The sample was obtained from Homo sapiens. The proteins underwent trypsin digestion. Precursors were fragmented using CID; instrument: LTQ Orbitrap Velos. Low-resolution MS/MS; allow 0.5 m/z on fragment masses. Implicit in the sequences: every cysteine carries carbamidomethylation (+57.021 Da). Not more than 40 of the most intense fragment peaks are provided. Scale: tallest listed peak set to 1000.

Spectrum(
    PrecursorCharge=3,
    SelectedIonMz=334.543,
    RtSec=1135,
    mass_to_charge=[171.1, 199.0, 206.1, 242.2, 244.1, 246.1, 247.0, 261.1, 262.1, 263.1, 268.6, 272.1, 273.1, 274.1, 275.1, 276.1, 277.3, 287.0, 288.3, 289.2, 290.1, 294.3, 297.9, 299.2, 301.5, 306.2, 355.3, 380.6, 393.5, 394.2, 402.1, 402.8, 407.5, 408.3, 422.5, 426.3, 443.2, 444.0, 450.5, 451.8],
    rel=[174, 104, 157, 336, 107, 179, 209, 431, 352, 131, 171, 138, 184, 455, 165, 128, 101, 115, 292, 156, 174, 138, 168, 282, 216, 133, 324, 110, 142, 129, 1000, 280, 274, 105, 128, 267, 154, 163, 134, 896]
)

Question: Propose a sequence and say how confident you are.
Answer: VVR[+10.0083]GPQLGR[+10.0083]
Confidence: fairly high
Other candidates: none

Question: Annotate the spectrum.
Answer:
a2 171.1
b2 199.0
y2 or y4^2 242.2
y3 355.3
y7^2 402.1
y8^2 451.8

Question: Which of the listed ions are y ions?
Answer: y3, y7 and y8.

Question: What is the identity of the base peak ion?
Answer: The peak at m/z 402.1 belongs to y7^2, i.e. the last 7 residues (RGPQLGR), charge 2+.

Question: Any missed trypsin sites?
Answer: None present.

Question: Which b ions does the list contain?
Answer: b2.